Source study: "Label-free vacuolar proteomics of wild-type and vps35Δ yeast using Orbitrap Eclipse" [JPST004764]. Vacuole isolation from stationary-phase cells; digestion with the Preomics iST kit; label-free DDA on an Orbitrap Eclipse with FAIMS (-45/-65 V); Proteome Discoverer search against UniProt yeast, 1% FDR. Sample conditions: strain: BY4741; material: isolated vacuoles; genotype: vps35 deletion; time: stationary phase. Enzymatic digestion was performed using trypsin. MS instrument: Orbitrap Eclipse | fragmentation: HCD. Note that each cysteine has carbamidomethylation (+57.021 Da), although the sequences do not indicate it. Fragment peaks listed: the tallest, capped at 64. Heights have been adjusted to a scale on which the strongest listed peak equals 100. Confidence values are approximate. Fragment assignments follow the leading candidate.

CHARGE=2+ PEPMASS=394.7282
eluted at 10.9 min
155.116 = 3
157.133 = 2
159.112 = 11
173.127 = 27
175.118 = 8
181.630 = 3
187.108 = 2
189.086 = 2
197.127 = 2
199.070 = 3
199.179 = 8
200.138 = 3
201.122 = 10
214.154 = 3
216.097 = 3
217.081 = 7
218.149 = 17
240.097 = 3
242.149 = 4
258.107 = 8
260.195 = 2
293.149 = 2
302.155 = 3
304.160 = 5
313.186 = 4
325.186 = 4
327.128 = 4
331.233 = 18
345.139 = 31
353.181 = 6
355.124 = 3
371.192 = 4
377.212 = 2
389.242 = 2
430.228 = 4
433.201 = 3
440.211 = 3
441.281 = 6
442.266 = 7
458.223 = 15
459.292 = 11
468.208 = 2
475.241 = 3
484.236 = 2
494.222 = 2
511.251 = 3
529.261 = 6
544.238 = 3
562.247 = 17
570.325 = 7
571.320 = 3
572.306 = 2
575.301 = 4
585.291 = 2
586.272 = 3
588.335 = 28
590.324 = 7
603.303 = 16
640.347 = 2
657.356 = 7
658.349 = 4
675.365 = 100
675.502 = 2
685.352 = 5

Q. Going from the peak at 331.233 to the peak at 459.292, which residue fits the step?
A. Taking the difference yields 128.059, in agreement with glutamine (Q), residue mass 128.059.

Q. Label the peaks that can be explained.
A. y2 +AK 218.15 | y3 +L 331.23 | y4 +Q 459.29 | y5 +E 588.34 | y6 +S 675.37 | b2 +LS 201.12 | b4 +EQ 458.22 | y2-18 200.14 | y4-18 441.28 | y4-17 442.27 | y5-18 570.33 | y6-18 657.36 | b4-18 440.21 | a2 173.13 | a4 430.23 | internal SE-28 189.09 | internal SE-18 199.07 | internal QL-28 214.15 | internal SE 217.08 | internal EQ-18 240.10 | internal QL 242.15 | internal EQ 258.11 | internal QLA 313.19 | internal SEQ-18 327.13 | internal SEQ 345.14 | internal EQL-18 353.18 | internal EQL 371.19

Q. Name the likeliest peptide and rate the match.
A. LSEQLAK, 99%

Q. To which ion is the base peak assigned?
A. The signal at m/z 675.365 corresponds to y6, namely the last 6 residues (SEQLAK), charge 1+.

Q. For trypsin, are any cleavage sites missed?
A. Missed cleavages: none.